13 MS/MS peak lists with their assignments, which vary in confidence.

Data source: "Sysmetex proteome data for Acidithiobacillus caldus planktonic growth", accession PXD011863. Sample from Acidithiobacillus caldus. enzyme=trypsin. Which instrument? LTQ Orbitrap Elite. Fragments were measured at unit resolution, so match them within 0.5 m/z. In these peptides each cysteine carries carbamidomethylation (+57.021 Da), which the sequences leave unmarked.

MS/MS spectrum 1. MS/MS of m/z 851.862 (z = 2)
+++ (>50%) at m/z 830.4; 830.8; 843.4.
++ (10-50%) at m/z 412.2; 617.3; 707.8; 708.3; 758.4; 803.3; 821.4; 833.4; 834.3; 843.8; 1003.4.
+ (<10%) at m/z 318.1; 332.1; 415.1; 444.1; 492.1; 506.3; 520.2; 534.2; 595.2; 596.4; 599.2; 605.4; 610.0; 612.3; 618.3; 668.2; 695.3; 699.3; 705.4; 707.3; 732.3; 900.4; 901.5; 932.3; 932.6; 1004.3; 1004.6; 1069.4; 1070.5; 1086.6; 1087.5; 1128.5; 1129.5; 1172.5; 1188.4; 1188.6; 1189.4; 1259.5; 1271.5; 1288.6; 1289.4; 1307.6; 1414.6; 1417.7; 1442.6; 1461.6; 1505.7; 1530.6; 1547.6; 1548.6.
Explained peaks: 415.1 = y4, 617.3 = y6, 732.3 = y7, 803.3 = y8, 932.3 = y9, 1003.4 = y10, 1188.6 = y12, 1414.6 = y14, 707.8 = y14^2+, 758.4 = y15^2+, 900.4 = b9, 1086.6 = b11, 1288.6 = b13, 1547.6 = b16, 599.2 = y6-H2O, 1069.4 = b11-NH3, 1271.5 = b13-NH3, 1442.6 = b15-H2O, 1530.6 = b16-NH3, 843.8 = precursor-NH3^2+, 618.3 = y6 isotope, 901.5 = b9 isotope, 1004.3 = y10 isotope, 1070.5 = b11-NH3 isotope, 1289.4 = b13 isotope, 1548.6 = b16 isotope
Assignment: (carb)-GSTPEGKAEADSDTASH (highly likely)
Species: Acidithiobacillus caldus

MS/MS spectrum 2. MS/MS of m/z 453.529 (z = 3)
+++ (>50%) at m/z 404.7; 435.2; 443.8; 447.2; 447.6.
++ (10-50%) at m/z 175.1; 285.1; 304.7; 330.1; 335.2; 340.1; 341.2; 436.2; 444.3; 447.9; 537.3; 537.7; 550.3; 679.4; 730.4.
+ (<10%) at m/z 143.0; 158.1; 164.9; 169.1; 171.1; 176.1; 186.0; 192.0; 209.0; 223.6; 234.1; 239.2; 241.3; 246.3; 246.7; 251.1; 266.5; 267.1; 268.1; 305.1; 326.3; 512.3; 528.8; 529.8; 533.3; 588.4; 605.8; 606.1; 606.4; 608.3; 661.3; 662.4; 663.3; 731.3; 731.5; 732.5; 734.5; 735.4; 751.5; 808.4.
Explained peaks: 175.1 = y1, 335.2 = y2, 550.3 = y4, 537.3 = y9^2+, 605.8 = y10^2+, 285.1 = b2, 608.3 = b5, 304.7 = b5^2+, 808.4 = b7, 404.7 = b7^2+, 512.3 = b9^2+, 533.3 = y4-NH3, 267.1 = b2-H2O, 340.1 = y5^2+ or b6^2+, 679.4 = y5 or b6, 447.6 = precursor-H2O^3+
Assignment: FHAHDAENTCR at M+1 (almost certain)
Species: Acidithiobacillus caldus

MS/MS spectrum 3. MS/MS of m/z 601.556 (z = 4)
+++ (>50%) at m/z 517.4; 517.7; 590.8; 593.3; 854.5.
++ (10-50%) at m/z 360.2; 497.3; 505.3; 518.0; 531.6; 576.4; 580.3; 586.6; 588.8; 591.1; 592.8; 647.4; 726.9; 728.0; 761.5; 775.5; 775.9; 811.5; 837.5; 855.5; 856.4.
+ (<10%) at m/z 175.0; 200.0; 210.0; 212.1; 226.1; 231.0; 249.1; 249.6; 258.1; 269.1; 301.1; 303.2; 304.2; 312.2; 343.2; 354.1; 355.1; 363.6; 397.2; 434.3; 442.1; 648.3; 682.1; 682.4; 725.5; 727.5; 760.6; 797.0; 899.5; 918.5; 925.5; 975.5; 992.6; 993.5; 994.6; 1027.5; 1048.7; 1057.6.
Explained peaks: 175.0 = y1, 303.2 = y2, 360.2 = y3, 497.3 = y4, 726.9 = y13^2+, 775.5 = y14^2+, 517.7 = y14^3+, 301.1 = b2, 725.5 = b6, 854.5 = b7, 588.8 = b10^2+, 682.1 = b18^3+, 343.2 = y3-NH3, 837.5 = b7-NH3, 855.5 = b7 isotope
Assignment: (carb)-TRPEPTEPPKVEVSSTQHGQR (about even)

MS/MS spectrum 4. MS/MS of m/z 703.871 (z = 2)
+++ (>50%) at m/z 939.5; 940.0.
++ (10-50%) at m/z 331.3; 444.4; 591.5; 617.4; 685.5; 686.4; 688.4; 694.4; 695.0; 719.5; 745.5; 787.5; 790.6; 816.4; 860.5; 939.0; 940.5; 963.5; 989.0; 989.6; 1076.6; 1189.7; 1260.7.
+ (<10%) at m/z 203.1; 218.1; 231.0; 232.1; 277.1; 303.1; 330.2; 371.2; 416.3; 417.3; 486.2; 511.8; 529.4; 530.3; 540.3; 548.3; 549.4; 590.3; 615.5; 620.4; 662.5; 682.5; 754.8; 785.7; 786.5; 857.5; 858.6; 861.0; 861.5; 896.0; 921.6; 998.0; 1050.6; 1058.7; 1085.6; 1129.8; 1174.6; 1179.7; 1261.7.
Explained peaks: 218.1 = y2, 331.3 = y3, 444.4 = y4, 591.5 = y5, 662.5 = y6, 719.5 = y7, 790.6 = y8, 921.6 = y9, 1050.6 = y10, 1179.7 = y11, 590.3 = y11^2+, 486.2 = b4, 617.4 = b5, 688.4 = b6, 745.5 = b7, 816.4 = b8, 963.5 = b9, 1076.6 = b10, 1189.7 = b11, 1260.7 = b12, 695.0 = precursor-H2O^2+, 1261.7 = b12 isotope
Assignment: (carb)-LAEEMAGAFLLAK (highly likely)

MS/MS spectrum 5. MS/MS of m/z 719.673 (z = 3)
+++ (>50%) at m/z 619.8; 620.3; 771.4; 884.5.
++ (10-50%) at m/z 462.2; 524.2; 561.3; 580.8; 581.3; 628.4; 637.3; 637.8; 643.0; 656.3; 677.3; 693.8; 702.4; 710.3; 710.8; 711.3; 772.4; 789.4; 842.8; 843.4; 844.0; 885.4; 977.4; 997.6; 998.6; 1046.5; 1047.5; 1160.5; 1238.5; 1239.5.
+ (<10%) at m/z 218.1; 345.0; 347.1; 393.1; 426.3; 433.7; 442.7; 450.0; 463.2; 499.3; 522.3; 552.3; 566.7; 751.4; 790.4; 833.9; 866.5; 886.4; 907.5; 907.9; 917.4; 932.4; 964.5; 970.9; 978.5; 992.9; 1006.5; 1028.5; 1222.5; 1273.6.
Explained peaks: 218.1 = y2, 426.3 = y4, 656.3 = y6, 771.4 = y7, 884.5 = y8, 442.7 = y8^2+, 997.6 = y9, 499.3 = y9^2+, 842.8 = y15^2+, 907.5 = y16^2+, 964.5 = y17^2+, 932.4 = b8, 524.2 = b9^2+, 1160.5 = b10, 580.8 = b10^2+, 1273.6 = b11, 637.3 = b11^2+, 693.8 = b12^2+, 751.4 = b13^2+, 833.9 = y15-H2O^2+, 628.4 = b11-H2O^2+, 772.4 = y7 isotope, 885.4 = y8 isotope, 998.6 = y9 isotope
Assignment: NDNQ(deam)SESRDLLLDTEAHAK (about even); alternatively NDN(deam)QSESRDLLLDTEAHAK (less likely); alternatively N(deam)DNQSESRDLLLDTEAHAK (less likely)

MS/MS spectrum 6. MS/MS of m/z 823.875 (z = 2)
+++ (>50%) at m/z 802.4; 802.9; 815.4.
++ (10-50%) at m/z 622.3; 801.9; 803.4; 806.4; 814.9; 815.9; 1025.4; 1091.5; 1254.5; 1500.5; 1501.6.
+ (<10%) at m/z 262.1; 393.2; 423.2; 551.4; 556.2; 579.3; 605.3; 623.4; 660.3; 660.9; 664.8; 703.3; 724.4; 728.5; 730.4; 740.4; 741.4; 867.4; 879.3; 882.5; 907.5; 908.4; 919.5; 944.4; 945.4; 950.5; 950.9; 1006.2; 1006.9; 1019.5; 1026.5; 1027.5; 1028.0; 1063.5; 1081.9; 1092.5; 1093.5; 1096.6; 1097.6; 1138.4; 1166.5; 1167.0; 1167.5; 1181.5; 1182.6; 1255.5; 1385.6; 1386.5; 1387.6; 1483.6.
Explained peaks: 262.1 = y2, 393.2 = y3, 556.2 = y4, 703.3 = y5, 1025.4 = y9, 1181.5 = y10, 664.8 = y11^2+, 730.4 = y12^2+, 622.3 = b5, 944.4 = b9, 1091.5 = b10, 1254.5 = b11, 1385.6 = b12, 1500.5 = b13, 605.3 = b5-NH3, 1483.6 = b13-NH3, 1063.5 = a10, 814.9 = precursor-H2O^2+, 815.9 = precursor-NH3^2+, 623.4 = b5 isotope, 945.4 = b9 isotope, 1026.5 = y9 isotope, 1092.5 = b10 isotope, 1255.5 = b11 isotope, 1386.5 = b12 isotope, 1501.6 = b13 isotope
Assignment: (carb)-GSMFRPGPAFYMDK (highly likely)
Species: Acidithiobacillus caldus

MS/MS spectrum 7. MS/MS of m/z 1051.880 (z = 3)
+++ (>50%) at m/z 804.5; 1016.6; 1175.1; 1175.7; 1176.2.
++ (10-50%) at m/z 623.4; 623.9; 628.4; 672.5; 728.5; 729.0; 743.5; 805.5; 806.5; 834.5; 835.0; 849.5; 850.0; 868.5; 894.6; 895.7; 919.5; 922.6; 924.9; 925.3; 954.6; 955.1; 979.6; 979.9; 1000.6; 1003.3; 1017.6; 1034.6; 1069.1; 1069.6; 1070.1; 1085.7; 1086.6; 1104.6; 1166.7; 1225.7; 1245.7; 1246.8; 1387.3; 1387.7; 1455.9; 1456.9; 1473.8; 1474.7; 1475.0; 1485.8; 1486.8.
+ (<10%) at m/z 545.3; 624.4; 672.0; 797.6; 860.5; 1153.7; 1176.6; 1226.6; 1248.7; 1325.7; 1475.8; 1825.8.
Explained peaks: 804.5 = y7, 1016.6 = y9, 1153.7 = y10, 1485.8 = y14, 743.5 = y14^2+, 849.5 = y16^2+, 954.6 = y18^2+, 623.4 = b7, 922.6 = b10, 1245.7 = b13, 672.0 = b14^2+, 1455.9 = b15, 728.5 = b15^2+, 834.5 = b17^2+, 1000.6 = b21^2+, 1069.1 = b22^2+, 1175.1 = b24^2+, 979.6 = b29^3+, 1325.7 = b14-NH3, 894.6 = a10, 805.5 = y7 isotope, 1017.6 = y9 isotope, 1246.8 = b13 isotope, 1456.9 = b15 isotope, 1486.8 = y14 isotope
Assignment: RLGAPAGTVVHGEPLPDFGGAHPDPNLVYAK at M+1 (highly likely)

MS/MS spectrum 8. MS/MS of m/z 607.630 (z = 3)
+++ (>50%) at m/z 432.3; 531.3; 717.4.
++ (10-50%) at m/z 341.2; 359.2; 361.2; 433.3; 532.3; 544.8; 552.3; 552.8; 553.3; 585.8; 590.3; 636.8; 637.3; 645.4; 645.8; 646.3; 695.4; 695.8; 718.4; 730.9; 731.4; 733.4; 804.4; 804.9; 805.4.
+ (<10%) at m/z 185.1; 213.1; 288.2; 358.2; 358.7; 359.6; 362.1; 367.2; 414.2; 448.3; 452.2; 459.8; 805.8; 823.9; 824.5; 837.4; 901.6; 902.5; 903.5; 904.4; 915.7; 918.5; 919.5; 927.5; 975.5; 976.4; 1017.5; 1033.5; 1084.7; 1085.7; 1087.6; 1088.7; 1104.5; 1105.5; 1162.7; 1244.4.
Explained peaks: 361.2 = y2, 432.3 = y3, 531.3 = y4, 717.4 = y5, 359.2 = y5^2+, 902.5 = y7, 341.2 = b3, 358.2 = b7^2+, 1033.5 = b10, 1104.5 = b11, 552.8 = b11^2+, 645.8 = b12^2+, 695.4 = b13^2+, 730.9 = b14^2+, 823.9 = b15^2+, 414.2 = y3-H2O, 636.8 = b12-H2O^2+, 362.1 = y2 isotope, 433.3 = y3 isotope, 532.3 = y4 isotope, 718.4 = y5 isotope
Assignment: KIVSDGN(deam)GM(ox)NAWVAWR (about even); alternatively KIVSDGNGM(ox)N(deam)AWVAWR (about even)
Species: Gallus gallus

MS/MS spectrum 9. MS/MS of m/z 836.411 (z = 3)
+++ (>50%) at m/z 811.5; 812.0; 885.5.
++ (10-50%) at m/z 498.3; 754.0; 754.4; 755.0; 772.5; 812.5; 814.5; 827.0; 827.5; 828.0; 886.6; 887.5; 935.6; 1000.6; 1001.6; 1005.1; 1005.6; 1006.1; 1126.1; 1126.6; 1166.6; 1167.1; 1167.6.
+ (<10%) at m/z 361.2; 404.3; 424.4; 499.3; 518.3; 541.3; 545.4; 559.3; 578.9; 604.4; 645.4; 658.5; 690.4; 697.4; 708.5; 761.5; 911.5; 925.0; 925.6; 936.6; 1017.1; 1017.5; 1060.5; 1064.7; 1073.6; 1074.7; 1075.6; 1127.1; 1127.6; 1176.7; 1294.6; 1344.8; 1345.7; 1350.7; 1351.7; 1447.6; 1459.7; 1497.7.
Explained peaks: 361.2 = y3, 545.4 = y5, 658.5 = y6, 772.5 = y7, 935.6 = y8, 1064.7 = y9, 1294.6 = y11, 754.0 = y13^2+, 811.5 = y14^2+, 1005.6 = y18^2+, 1126.6 = y20^2+, 498.3 = b4, 885.5 = b8, 1000.6 = b9, 578.9 = b10^2+, 925.6 = b16^2+, 1017.5 = b18^2+, 1167.1 = b21^2+, 499.3 = b4 isotope, 886.6 = b8 isotope, 936.6 = y8 isotope, 1001.6 = b9 isotope
Assignment: VRLEGNTDDRGTQ(deam)EYNLALGER (about even); alternatively VRLEGNTDDRGTQEYNLALGER at M+1 (less likely)
Species: Acidithiobacillus caldus

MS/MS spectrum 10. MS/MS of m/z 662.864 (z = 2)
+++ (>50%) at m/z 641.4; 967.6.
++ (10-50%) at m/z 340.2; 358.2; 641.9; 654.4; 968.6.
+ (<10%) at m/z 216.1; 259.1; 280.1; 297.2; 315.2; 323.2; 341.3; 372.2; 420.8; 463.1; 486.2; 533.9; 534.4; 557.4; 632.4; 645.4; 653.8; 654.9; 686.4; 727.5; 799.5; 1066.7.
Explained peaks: 372.2 = y3, 486.2 = y4, 557.4 = y5, 686.4 = y6, 799.5 = y7, 967.6 = y9, 1066.7 = y10, 533.9 = y10^2+, 259.1 = b2, 358.2 = b3, 340.2 = b3-H2O, 653.8 = precursor-H2O^2+, 968.6 = y9 isotope
Assignment: (carb)-SKVPALEANPQK (more likely than not); alternatively SK(carb)VPALEANPQK (less likely)
Species: Acidithiobacillus caldus

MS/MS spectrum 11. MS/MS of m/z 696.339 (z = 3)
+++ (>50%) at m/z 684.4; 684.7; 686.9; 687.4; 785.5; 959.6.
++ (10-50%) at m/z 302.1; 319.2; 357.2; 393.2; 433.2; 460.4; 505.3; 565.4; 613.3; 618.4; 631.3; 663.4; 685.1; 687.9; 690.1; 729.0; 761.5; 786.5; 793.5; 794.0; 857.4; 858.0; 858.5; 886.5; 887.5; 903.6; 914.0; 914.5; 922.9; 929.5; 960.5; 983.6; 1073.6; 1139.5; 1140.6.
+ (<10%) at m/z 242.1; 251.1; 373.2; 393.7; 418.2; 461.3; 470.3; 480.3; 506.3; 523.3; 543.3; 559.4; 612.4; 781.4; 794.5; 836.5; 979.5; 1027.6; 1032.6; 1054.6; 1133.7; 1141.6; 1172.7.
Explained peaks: 559.4 = y5, 785.5 = y7, 393.2 = y7^2+, 886.5 = y8, 983.6 = y9, 663.4 = y12^2+, 729.0 = y13^2+, 793.5 = y14^2+, 857.4 = y15^2+, 914.0 = y16^2+, 979.5 = y17^2+, 373.2 = b3, 761.5 = b6, 242.1 = b2-H2O, 612.4 = b5-H2O, 613.3 = b5-NH3, 543.3 = b9-H2O^2+, 690.1 = precursor-H2O^3+, 786.5 = y7 isotope
Assignment: QMLQEMGREPTPEELAAR at M+1 (almost certain)
Species: Acidithiobacillus caldus

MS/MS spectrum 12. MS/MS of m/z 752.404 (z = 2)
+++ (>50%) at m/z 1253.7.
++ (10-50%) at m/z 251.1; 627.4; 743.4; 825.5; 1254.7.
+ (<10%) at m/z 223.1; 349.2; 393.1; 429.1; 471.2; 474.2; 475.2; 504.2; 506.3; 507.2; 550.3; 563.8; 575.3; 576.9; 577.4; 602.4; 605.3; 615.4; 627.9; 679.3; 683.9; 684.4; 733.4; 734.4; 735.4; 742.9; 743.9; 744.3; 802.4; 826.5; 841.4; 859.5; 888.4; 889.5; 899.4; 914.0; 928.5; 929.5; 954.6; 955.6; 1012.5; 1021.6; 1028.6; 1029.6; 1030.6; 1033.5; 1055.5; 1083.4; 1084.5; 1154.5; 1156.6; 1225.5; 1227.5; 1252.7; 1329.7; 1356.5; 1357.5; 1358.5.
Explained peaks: 615.4 = y5, 825.5 = y7, 954.6 = y8, 1156.6 = y10, 1253.7 = y11, 627.4 = y11^2+, 683.9 = y12^2+, 251.1 = b2, 550.3 = b5, 679.3 = b6, 889.5 = b8, 1329.7 = b12, 223.1 = a2, 743.4 = precursor-H2O^2+, 826.5 = y7 isotope, 955.6 = y8 isotope, 1254.7 = y11 isotope
Assignment: HLPSN(deam)EPIPMLVR (almost certain)
Species: Acidithiobacillus caldus

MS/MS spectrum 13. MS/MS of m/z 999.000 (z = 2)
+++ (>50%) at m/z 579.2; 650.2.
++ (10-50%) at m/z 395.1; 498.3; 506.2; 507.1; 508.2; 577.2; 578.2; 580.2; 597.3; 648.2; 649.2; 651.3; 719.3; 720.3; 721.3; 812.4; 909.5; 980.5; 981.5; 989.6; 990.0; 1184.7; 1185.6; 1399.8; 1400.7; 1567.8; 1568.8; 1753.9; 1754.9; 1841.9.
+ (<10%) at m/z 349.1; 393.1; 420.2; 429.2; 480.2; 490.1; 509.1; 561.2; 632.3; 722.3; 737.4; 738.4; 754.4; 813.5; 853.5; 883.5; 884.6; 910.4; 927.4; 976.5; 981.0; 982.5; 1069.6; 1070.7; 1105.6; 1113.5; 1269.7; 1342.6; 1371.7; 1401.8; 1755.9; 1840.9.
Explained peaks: 429.2 = y3, 597.3 = y5, 927.4 = y8, 1113.5 = y10, 1342.6 = y13, 498.3 = b5, 883.5 = b9, 1069.6 = b11, 1184.7 = b12, 1399.8 = b14, 1567.8 = b16, 1753.9 = b17, 1840.9 = b18, 909.5 = y8-H2O, 1371.7 = a14, 812.4 = y7 or b8, 989.6 = precursor-H2O^2+, 884.6 = b9 isotope, 1070.7 = b11 isotope, 1185.6 = b12 isotope, 1400.7 = b14 isotope, 1568.8 = b16 isotope, 1754.9 = b17 isotope, 1841.9 = b18 isotope
Assignment: TLAVLRGTAGEDSQPAWSH at M+1 (almost certain)
Species: Acidithiobacillus caldus